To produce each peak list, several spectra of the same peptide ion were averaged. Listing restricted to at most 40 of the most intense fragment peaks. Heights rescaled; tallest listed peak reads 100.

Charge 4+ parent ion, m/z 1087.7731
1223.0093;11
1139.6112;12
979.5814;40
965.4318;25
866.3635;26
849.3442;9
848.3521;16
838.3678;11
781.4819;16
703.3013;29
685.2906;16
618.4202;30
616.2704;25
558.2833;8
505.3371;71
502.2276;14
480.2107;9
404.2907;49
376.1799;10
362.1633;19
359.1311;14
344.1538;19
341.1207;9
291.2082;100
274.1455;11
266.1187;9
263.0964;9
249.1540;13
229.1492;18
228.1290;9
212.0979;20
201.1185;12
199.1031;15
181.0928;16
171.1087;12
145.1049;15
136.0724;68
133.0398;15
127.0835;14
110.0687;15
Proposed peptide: [+144.1021]-ENNNSYVNQDGNNTEQHQVDYIFDILC[+57.0215]PTYITLK[+144.1021]
Chance of being right: 0.90
Runners-up: -
PTMs: an iTRAQ 4-plex tag on the N-terminus, carbamidomethylation on C27 and an iTRAQ 4-plex tag on K34; Elemental formula: C184[13C]6H287N49[15N]2O64S; Cleavages seen: 14 of 33
Peak annotations:
110.07: imm(H)
133.04: imm(C(cam))
136.07: imm(Y)
145.10: intact tag
171.11: int PT-28
181.09: int PT-18
199.10: int PT
228.13: int QV
263.10: int FD
266.12: int QH
274.15: b1
291.21: y1
341.12: int C[+57.0215]PT-18
344.15: int PTY-18
359.13: int C[+57.0215]PT
362.16: int PTY
376.18: int IFD
404.29: y2
480.21: int HQVD
502.23: b3
505.34: y3
616.27: b4
618.42: y4
685.29: b5-18
703.30: b5
781.48: y5
838.37: a6
848.35: b6-18
849.34: b6-17
866.36: b6
965.43: b7
979.58: y7
1139.61: y8
1223.01: b20^2

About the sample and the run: Organism(s): Plasmodium falciparum. Peptides were fragmented with HCD.